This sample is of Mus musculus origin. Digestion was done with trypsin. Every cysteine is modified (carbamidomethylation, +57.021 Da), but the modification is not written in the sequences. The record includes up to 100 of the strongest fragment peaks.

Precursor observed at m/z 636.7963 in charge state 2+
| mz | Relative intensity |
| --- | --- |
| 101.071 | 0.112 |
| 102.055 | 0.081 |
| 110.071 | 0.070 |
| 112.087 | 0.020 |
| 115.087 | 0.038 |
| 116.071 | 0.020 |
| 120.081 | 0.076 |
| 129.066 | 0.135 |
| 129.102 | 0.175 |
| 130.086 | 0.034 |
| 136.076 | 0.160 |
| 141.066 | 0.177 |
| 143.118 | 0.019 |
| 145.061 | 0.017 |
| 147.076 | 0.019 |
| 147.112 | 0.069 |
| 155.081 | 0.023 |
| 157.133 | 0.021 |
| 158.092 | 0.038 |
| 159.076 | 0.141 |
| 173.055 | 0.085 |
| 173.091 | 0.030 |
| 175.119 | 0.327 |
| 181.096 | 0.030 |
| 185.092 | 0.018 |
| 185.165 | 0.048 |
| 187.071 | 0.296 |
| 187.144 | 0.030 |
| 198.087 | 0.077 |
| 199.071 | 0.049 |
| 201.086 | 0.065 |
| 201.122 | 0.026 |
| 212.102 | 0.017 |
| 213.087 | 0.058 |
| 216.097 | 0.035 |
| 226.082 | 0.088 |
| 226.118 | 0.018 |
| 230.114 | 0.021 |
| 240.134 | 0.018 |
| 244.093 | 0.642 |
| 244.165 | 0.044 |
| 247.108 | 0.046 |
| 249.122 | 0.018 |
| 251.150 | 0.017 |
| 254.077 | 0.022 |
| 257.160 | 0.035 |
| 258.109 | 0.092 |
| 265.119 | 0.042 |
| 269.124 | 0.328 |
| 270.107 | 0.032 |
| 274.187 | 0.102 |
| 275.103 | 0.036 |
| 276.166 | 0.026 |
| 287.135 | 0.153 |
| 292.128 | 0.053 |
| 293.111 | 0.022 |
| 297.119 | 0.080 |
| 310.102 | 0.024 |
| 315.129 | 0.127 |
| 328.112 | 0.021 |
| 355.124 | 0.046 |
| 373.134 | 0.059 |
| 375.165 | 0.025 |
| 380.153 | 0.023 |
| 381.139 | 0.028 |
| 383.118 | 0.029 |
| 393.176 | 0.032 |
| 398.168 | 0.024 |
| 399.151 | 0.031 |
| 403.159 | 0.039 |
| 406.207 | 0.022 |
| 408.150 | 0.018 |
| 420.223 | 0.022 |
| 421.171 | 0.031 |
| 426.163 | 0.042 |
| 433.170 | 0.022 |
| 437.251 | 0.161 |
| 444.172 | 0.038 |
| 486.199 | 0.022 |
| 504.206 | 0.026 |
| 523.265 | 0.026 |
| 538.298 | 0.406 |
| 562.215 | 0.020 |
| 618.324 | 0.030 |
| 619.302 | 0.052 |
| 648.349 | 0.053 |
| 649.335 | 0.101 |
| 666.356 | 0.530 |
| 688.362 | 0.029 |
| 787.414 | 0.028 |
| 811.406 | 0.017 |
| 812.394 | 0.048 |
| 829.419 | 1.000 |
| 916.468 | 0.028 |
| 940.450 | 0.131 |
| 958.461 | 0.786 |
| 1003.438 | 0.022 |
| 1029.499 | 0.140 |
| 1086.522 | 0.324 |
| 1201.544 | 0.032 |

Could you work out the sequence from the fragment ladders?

The precursor's neutral mass is 1271.578 Da, given m/z 636.7963 and charge 2+.

y ions, from the C-terminus, starting at water plus a proton (19.018):
y1 175.119: +156.101 = R
y2 274.187: +99.068 = V
y3 437.251: +163.064 = Y
y4 538.298: +101.047 = T
y5 666.356: +128.058 = Q
y6 829.419: +163.063 = Y
y7 958.461: +129.042 = E
y8 1029.499: +71.038 = A
y9 1086.522: +57.023 = G
y10 1201.544: +115.022 = possibly D
Final y -> MH+: 71.04 = A

Stepping through the b ions from the N-terminus, beginning from a proton (1.007):
b ion 187.071: +186.064 = a gap, perhaps W, or A + D, or E + G
b ion 244.093: +57.022 = G
b ion 315.129: +71.036 = A
b ion 444.172: +129.043 = E

Combined: A<gap 115.022>GAEYQTYVR. These steps give only the mass of each gap.

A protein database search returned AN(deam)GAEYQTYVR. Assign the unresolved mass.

N(deam) weighs 115.027, for the gap of 115.022.
Whole peptide: calculated 1271.578 Da, measured 1271.578.

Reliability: very high, 99%
Annotated peaks:
Imm-Q: 101.071
Imm-E: 102.055
Imm-R-NH3: 112.087
GA internal: 129.066
Imm-Y: 136.076
N(deam)G-CO internal: 145.061
y1-NH3: 158.092
a2: 159.076
N(deam)G internal: 173.055
AE-CO internal: 173.091
y1: 175.119
b2: 187.071
AE internal: 201.086
QT-H2O internal: 212.102
a3: 216.097
b3-H2O: 226.082
QT internal: 230.114
b3: 244.093
TY-H2O internal: 247.108
y2-NH3: 257.160
GAE internal: 258.109
TY internal: 265.119
y2: 274.187
EY-H2O internal: 275.103
a4: 287.135
YQ internal: 292.128
EY internal: 293.111
b4-H2O: 297.119
b4: 315.129
N(deam)GAE internal: 373.134
YQT-H2O internal: 375.165
YQT internal: 393.176
EYQ-H2O internal: 403.159
y6-H2O^2: 406.207
y3-NH3: 420.223
EYQ internal: 421.171
b5-H2O: 426.163
y3: 437.251
b5: 444.172
y4: 538.298
y5-H2O: 648.349
y5-NH3: 649.335
y5: 666.356
y6-H2O: 811.406
y6-NH3: 812.394
y6: 829.419
y7-H2O: 940.450
y7: 958.461
y8: 1029.499
y9: 1086.522
y10: 1201.544